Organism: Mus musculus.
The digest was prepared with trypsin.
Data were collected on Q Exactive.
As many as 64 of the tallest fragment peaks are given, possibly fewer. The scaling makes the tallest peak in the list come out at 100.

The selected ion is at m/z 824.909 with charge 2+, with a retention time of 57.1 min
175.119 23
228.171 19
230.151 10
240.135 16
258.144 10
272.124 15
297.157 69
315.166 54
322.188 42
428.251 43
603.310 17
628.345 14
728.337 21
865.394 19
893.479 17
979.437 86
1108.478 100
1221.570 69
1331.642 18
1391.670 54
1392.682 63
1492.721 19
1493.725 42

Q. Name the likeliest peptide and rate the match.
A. (cam)-VTGLLENHNYEFR (0.90)

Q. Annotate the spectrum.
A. 1108.478 y8, 979.437 y7, 1221.570 y9, 297.157 b3-H2O, 1392.682 y11 isotope, 315.166 b3, 1391.670 y11, 428.251 b4, 322.188 y2, 175.119 y1, 728.337 y5, 865.394 y6, 1492.721 y12, 240.135 b2-H2O, 258.144 b2, 230.151 a2

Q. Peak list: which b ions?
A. b2, b3 and b4.

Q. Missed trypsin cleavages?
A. Zero missed sites.